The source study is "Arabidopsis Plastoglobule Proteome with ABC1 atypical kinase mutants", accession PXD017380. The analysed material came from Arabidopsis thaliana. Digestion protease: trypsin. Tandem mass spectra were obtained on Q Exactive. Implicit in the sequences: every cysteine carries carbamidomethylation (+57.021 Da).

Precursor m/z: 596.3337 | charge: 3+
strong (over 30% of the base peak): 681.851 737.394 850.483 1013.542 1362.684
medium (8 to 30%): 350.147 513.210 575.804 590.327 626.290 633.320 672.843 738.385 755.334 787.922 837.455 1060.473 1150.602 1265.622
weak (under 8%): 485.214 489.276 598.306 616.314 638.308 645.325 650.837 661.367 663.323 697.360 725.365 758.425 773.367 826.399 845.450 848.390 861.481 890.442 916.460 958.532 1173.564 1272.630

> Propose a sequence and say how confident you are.
IVVIPDHYIFTADKR (99%)

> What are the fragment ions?
350.147 PDH internal
489.276 y4
513.210 PDHY internal
575.804 y9²⁺
590.327 y5
626.290 PDHYI internal
633.320 y10²⁺
672.843 y11-H2O²⁺
681.851 y11²⁺
737.394 y6
738.385 y12²⁺
773.367 PDHYIF internal
787.922 y13²⁺
837.455 y14²⁺
850.483 y7
1013.542 y8
1150.602 y9
1265.622 y10
1362.684 y11

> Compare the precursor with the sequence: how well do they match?
m/z calculated: 596.3332. Resulting error: +0.8 ppm.

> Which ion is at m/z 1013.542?
The peak at m/z 1013.542 is y8: the last 8 residues (YIFTADKR), charge 1+.

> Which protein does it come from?
3-isopropylmalate dehydratase large subunit, chloroplastic (IIL1, Q94AR8), residues 126 to 140; number of other genes with the same peptide: 2.

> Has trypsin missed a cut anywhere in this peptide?
1 altogether: after K14.